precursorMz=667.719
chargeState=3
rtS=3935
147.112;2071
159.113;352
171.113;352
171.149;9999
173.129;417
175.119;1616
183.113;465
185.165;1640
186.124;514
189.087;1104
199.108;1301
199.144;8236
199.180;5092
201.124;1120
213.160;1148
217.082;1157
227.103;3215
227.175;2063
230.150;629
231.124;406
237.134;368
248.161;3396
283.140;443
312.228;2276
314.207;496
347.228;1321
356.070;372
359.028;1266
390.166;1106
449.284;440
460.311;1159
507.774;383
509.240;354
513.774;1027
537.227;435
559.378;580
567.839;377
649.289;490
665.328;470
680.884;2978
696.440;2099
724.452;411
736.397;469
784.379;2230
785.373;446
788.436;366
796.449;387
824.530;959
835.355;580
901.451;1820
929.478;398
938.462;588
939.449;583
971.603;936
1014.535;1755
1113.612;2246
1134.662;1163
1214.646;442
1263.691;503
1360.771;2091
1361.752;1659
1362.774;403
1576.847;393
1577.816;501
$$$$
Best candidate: VVLISEPEYFKHVLVTK
Probability: 99%
Competing matches: nothing close
Monoisotopic mass: 2000.1346 Da
Bond coverage: 14 of 16
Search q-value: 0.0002
Neutral mass: 2000.135 Da
Order taken from the database: S5-E6
Peak labels: 147.112 -> y1, 171.149 -> a2, 173.129 -> IS-28 internal, 183.113 -> IS-18 internal, 185.165 -> VL-28 internal, 189.087 -> SE-28 internal, 199.108 -> EP-28 internal, 199.144 -> b2, 199.180 -> LI-28 internal, 201.124 -> IS internal, 213.160 -> VL internal, 217.082 -> SE internal, 227.103 -> EP internal, 227.175 -> LI internal, 230.150 -> y2-18, 237.134 -> HV internal, 248.161 -> y2, 312.228 -> b3, 314.207 -> LIS internal, 347.228 -> y3, 390.166 -> PEY internal, 449.284 -> HVLV internal, 460.311 -> y4, 559.378 -> y5, 567.839 -> y9^2, 665.328 -> PEYFK internal, 680.884 -> y11^2, 696.440 -> y6, 736.397 -> y12-18^2, 824.530 -> y7, 971.603 -> y8, 1134.662 -> y9, 1263.691 -> y10, 1360.771 -> y11, 1576.847 -> y13

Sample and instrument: The analysed material came from Hyphomicrobium sp. MC8b. Differential label-free shotgun proteomics of the unsequenced dichloromethane-degrading bacterium Hyphomicrobium sp. MC8b grown with dichloromethane or methanol as sole carbon source (five biological replicates each in the study), searched against a pan-proteome database of 13 Hyphomicrobium genomes. The aim was to identify proteins needed for dichloromethane degradation, notably the DcmA dehalogenase. Sample conditions: strain: MC8b; material: cells; medium: mineral minimal medium; time: exponential phase; genome: PRJEB40967. Cleavage enzyme: trypsin. Acquisition was done on Q Exactive HF.